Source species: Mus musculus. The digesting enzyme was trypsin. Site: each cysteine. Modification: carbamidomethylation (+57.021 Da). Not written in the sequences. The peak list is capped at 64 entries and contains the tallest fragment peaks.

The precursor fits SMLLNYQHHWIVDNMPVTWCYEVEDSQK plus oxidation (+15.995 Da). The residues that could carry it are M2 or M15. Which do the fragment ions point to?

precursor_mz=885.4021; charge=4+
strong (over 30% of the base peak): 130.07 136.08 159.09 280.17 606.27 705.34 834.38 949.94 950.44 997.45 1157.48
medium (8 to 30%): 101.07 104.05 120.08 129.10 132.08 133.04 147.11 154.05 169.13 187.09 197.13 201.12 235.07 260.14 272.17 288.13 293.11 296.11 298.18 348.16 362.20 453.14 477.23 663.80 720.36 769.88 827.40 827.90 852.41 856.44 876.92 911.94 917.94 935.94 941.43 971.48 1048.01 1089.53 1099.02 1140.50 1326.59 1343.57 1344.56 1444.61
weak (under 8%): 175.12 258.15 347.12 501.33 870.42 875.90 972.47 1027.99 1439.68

b2 at 235.07, b3 at 348.16 and b11^2+ at 720.36 will fit M2 but will not fit M15. The modified site is M2, giving SM(ox)LLNYQHHWIVDNMPVTWCYEVEDSQK.

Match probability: 0.99
Ion assignments:
| m/z | ion |
|---|---|
| 101.07 | Imm-Q |
| 104.05 | Imm-M |
| 129.10 | y1-18 |
| 133.04 | Imm-C(cam) |
| 136.08 | Imm-Y |
| 147.11 | y1 |
| 159.09 | Imm-W |
| 169.13 | internal-PV-28 |
| 197.13 | internal-PV |
| 201.12 | internal-VT |
| 235.07 | b2 |
| 258.15 | y2-17 |
| 260.14 | internal-TW-28 |
| 280.17 | internal-PVT-18 |
| 288.13 | internal-TW |
| 293.11 | internal-YE |
| 298.18 | internal-PVT |
| 347.12 | internal-WC |
| 348.16 | b3 |
| 362.20 | y3 |
| 453.14 | internal-CYE |
| 477.23 | y4 |
| 606.27 | y5 |
| 663.80 | b10^2+ |
| 705.34 | y6 |
| 720.36 | b11^2+ |
| 769.88 | b12^2+ |
| 827.40 | b13^2+ |
| 827.90 | b13^2+ isotope |
| 834.38 | y7 |
| 875.90 | b14-17^2+ |
| 941.43 | b15-17^2+ |
| 949.94 | b15^2+ |
| 950.44 | b15^2+ isotope |
| 997.45 | y8 |
| 1048.01 | b17^2+ |
| 1089.53 | b18-18^2+ |
| 1157.48 | y9 |
| 1326.59 | b10 |
| 1343.57 | y10 |
| 1439.68 | b11 |
| 1444.61 | y11 |